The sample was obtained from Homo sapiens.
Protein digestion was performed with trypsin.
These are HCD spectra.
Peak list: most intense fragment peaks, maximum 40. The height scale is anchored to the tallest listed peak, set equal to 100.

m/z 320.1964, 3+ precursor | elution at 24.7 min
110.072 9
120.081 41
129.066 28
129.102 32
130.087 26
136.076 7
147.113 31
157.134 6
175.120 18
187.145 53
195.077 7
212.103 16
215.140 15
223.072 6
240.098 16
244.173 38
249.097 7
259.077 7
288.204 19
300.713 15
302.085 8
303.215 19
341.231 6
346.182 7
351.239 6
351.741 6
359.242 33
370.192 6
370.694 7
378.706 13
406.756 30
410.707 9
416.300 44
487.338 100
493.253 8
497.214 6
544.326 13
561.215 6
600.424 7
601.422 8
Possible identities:
#1 EQTLALRK (prob. 99%)
Modifications: none
Calculated mass: 957.5607 Da
Peak assignments: y(1)-H2O+ 129.102, y(1)-NH3+ 130.087, y(1)+ 147.113, internal TL-CO 187.145, internal TL 215.140, b(2)-H2O+ 240.098, y(4)++ 244.173, y(5)++ 300.713, y(2)+ 303.215, internal ALR 341.231, y(6)++ 351.239, y(7)-NH3++ 406.756, y(3)+ 416.300, y(4)+ 487.338, y(5)+ 600.424